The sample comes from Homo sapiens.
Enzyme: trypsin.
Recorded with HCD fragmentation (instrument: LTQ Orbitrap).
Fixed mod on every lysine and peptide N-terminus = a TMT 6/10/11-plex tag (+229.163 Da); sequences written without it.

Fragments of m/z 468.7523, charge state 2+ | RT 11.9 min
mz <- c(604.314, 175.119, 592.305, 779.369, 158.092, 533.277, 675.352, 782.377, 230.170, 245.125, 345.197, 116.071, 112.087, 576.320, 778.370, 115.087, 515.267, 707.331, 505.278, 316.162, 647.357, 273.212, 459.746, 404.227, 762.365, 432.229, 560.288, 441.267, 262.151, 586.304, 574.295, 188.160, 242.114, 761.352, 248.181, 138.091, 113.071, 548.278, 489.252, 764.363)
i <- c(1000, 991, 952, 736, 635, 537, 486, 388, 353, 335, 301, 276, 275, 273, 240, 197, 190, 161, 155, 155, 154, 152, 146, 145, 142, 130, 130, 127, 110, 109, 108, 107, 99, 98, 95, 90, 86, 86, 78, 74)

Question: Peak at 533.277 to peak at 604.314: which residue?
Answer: Observed 71.037, residue mass 71.037, matched to alanine (A).

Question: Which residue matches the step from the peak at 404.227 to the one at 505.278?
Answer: The gap amounts to 101.051; the matching residue is threonine (T) at residue mass 101.048.

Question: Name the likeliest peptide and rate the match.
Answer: DSTAASR - secure, 99%

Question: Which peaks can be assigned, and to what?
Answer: imm(R-NH3) 112.087; y1-NH3 158.092; y1 175.119; whole tag 230.170; y2-NH3 245.125; y2 262.151; y3-NH3 316.162; b1 345.197; y4 404.227; b2 432.229; precursor-H2O²⁺ 459.746; y5 505.278; b3-H2O 515.267; b3 533.277; y6-H2O 574.295; a4 576.320; b4-H2O 586.304; y6 592.305; b4 604.314; a5 647.357; b5 675.352

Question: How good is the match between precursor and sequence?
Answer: m/z calculated: 468.7510. Resulting error: +2.7 ppm.

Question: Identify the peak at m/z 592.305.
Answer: m/z 592.305 is due to y6, that is, the last 6 residues (STAASR), charge 1+.